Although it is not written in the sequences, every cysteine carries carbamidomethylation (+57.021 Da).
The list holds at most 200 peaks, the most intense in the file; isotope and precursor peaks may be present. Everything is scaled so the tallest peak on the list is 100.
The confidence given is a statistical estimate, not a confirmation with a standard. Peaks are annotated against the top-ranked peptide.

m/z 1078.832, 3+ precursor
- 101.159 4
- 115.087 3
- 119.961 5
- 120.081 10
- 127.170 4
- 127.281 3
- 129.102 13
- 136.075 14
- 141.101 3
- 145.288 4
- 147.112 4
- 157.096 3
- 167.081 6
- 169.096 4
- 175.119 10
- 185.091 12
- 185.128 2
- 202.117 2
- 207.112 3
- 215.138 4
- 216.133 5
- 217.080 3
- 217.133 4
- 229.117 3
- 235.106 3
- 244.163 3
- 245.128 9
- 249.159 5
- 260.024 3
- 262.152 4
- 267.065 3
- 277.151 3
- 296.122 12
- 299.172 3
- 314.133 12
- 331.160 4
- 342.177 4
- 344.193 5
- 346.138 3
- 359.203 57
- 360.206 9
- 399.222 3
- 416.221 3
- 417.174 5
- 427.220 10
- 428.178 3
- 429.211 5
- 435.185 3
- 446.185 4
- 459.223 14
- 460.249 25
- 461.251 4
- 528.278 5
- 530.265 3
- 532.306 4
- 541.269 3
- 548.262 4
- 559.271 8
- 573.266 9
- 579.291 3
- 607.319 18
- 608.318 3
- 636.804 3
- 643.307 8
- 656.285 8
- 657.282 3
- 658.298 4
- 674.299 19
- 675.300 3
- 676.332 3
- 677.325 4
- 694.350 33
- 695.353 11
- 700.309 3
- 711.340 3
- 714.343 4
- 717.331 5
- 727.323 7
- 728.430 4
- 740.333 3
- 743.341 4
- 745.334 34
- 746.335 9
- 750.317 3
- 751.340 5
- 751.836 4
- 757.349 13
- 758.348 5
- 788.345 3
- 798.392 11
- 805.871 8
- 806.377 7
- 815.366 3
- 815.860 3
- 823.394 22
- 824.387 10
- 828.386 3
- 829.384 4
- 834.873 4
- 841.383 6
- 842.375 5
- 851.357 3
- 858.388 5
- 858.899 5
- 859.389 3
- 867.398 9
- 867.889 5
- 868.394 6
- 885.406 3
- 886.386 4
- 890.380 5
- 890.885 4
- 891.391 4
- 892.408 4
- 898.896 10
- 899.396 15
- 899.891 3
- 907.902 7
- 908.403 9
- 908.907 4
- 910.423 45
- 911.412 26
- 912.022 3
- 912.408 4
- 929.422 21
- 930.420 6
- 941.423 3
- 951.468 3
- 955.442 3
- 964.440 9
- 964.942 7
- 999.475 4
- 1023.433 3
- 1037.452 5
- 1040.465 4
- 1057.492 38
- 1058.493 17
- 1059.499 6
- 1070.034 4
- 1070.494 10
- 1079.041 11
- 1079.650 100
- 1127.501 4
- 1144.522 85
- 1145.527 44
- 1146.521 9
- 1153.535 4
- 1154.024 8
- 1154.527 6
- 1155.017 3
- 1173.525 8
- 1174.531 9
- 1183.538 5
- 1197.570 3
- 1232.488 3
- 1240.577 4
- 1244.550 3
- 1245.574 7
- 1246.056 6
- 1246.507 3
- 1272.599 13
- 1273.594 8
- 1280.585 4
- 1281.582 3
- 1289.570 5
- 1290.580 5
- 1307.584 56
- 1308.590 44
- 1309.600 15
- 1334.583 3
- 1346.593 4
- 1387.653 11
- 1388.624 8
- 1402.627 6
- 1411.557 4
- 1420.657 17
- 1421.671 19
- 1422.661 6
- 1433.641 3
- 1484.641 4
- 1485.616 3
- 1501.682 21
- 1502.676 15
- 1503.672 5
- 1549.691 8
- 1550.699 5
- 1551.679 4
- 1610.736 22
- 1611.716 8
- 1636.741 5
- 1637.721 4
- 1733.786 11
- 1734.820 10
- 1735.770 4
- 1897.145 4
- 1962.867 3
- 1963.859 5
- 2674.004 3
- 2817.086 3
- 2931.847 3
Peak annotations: y1 +R = 175.119 | y2 +S = 262.152 | y3 +P = 359.203 | y4 +T = 460.249 | y5 +F = 607.319 | y6 +S = 694.350 | y7 +E = 823.394 | y8 +S = 910.423 | y9 +F = 1057.492 | y10 +S = 1144.522 | y11 +Y = 1307.584 | y12 +L = 1420.657 | y13 +E = 1549.691 | y14 +S = 1636.741 | y15 +P = 1733.786 | y15++ = 867.398 | y17 +DN = 1962.867 | y20++ +PFV = 1153.535 | y22++ +PS = 1245.574 | b2 +SK = 216.133 | b3 +D = 331.160 | b4 +D = 446.185 | b5 +L = 559.271 | b6 +D = 674.299 | b7 +A = 745.334 | b8 +P = 842.375 | b9 +S = 929.422 | b11 +PF = 1173.525 | b12 +V = 1272.599 | b12++ = 636.804 | b13 +D = 1387.653 | b14 +N = 1501.682 | b14++ = 751.340 | b17++ +PSE = 907.902 | b18++ +L = 964.440 | y2-NH3 = 245.128 | y3-NH3 = 342.177 | y6-H2O = 676.332 | y6-NH3 = 677.325 | y8-H2O = 892.408 | y9-NH3 = 1040.465 | y10-NH3 = 1127.501 | y11-H2O = 1289.570 | y15-H2O++ = 858.388 | b3-NH3 = 314.133 | b4-H2O = 428.178 | b5-H2O = 541.269 | b6-H2O = 656.285 | b7-H2O = 727.323 | b8-H2O = 824.387 | b9-H2O = 911.412 | b14-NH3 = 1484.641 | b16-NH3++ = 834.873 | b17-H2O++ = 898.896 | b17-NH3++ = 899.396 | b18-H2O++ = 955.442 | b19-NH3++ = 1037.452 | b21-H2O++ = 1154.024 | internal-AP-CO = 141.101 | internal-PS-CO = 157.096 | internal-PS-H2O = 167.081 | internal-AP = 169.096 | internal-PS = 185.091 | internal-SF-CO = 207.112 | internal-SE = 217.080 | internal-DL = 229.117 | internal-SF = 235.106 | internal-LY-CO = 249.159 | internal-LY = 277.151 | internal-PFV = 344.193 | internal-PSEL = 427.220 | internal-PSPF = 429.211 | internal-PFVD = 459.223 | internal-PSPFV = 528.278 | internal-PFVDN = 573.266 | internal-PSPFVD = 643.307 | imm(F) = 120.081 | imm(Y) = 136.075 | y3 isotope = 360.206 | y4 isotope = 461.251 | y5 isotope = 608.318 | b6-H2O isotope = 657.282 | b6 isotope = 675.300 | y6 isotope = 695.353 | b7 isotope = 746.335 | b14++ isotope = 751.836 | b17-NH3++ isotope = 899.891 | b17++ isotope = 908.403 | b17++ 2nd isotope = 908.907 | b9-H2O isotope = 912.408 | b9 isotope = 930.420 | b18++ isotope = 964.942 | y9 isotope = 1058.493 | y9 2nd isotope = 1059.499 | y10 isotope = 1145.527 | y10 2nd isotope = 1146.521 | b21-H2O++ isotope = 1154.527 | b11 isotope = 1174.531 | b12 isotope = 1273.594 | y11-H2O isotope = 1290.580 | y11 isotope = 1308.590 | y11 2nd isotope = 1309.600 | y12 isotope = 1421.671 | b14 isotope = 1502.676 | b14 2nd isotope = 1503.672 | y13 isotope = 1550.699 | y17 isotope = 1963.859
Rank 1: SKDDLDAPSPFVDNPSELYSFSESFTPSR (secure)
Explained intensity: 70%
Backbone bonds with an ion: 26 of 28
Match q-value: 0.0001

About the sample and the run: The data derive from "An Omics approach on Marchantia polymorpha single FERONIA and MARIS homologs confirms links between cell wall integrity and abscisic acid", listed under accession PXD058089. Source species: Marchantia polymorpha. Sample details: run type: fraction series; material: thallus with rhizoids; pooled conditions: Tak-1, Tak-2, Mpfer-1, Mpmri-1; extract: strong cation exchange fractionation; fraction: SCX fraction 7. For digestion, trypsin was used. Acquisition details: instrument Q Exactive Plus, fragmentation HCD.